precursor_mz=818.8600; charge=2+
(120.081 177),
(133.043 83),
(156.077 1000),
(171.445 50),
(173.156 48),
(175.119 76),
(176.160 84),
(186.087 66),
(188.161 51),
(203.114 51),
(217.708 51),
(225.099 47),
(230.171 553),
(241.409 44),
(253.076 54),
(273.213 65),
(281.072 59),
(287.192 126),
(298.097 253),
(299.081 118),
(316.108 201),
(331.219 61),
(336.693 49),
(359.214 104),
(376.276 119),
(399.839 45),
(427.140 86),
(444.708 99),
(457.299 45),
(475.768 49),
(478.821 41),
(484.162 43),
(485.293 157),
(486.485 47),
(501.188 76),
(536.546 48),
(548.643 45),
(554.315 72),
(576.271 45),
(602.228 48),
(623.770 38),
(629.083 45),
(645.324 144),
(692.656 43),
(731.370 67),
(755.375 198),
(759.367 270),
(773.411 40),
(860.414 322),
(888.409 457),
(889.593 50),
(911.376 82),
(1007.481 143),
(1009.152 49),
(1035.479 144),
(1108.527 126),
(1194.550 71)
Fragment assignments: y1 (156.077), y2 (316.108), y4 (501.188), b1 (287.192), b3 (485.293), b4 (645.324), b5 (759.367), b6 (888.409), b7 (1035.479), y2-H2O (298.097), y3-NH3 (427.140), y4-NH3 (484.162), a3 (457.299), a5 (731.370), a6 (860.414), a7 (1007.481), internal GQ (186.087), internal PTC(cam)NE (602.228), immonium F (120.081), immonium C(cam) (133.043), tag ion (230.171)
Possible peptides:
1) (tmt)-GPTC(cam)NEFTGQC(cam)H (confidence 0.99)
Mods: a TMT 6/10/11-plex tag on the N-terminus, carbamidomethylation on C4 and carbamidomethylation on C11
Chemical formula: C64[13C]4H102N19[15N]O23S2
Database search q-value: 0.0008
Measured neutral mass: 1635.705 Da
Termini: one end was not made by the enzyme

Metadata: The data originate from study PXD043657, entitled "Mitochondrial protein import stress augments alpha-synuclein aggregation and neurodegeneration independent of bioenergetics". Taxonomy: Mus musculus. Experimental condition: material: spinal cord, Triton X-100 insoluble fraction; extract: 0.5% Triton X-100 insoluble fraction. Enzymatic digestion was performed using trypsin. MS instrument: Orbitrap Fusion Lumos.